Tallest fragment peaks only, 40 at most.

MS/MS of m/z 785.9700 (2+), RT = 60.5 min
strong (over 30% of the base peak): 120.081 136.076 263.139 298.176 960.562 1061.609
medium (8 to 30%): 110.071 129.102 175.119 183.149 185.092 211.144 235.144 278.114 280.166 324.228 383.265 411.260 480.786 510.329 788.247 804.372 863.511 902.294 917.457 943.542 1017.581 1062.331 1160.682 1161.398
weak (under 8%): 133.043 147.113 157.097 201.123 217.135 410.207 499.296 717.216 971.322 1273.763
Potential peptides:
* SPLLVTPPGPLPQVR, 0.99
Elemental formula: C73H123N19O19; Calculated monoisotopic mass: 1569.9243 Da; Bond coverage: 8 of 14; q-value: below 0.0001; Measured neutral mass: 1569.925 Da; Stretches of unproven order: S1-P2, P8-L11, P12-V14
Fragment assignments: 157.10 (a_2), 175.12 (y_1), 183.15 (int(PL-28)), 185.09 (b_2), 201.12 (int(VT)), 211.14 (int(PL)), 280.17 (b_3-18), 298.18 (b_3), 324.23 (int(PLL)), 383.27 (a_4), 411.26 (b_4), 480.79 (y_9(2+)), 499.30 (y_4), 510.33 (b_5), 863.51 (y_8), 943.54 (y_9-17), 960.56 (y_9), 1061.61 (y_10), 1160.68 (y_11), 1273.76 (y_12)

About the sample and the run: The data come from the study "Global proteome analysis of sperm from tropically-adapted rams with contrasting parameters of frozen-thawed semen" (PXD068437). Organism(s): Ovis aries. The protein sample was treated with trypsin for digestion. The mass spectrometer used for acquisition was Q Exactive Plus.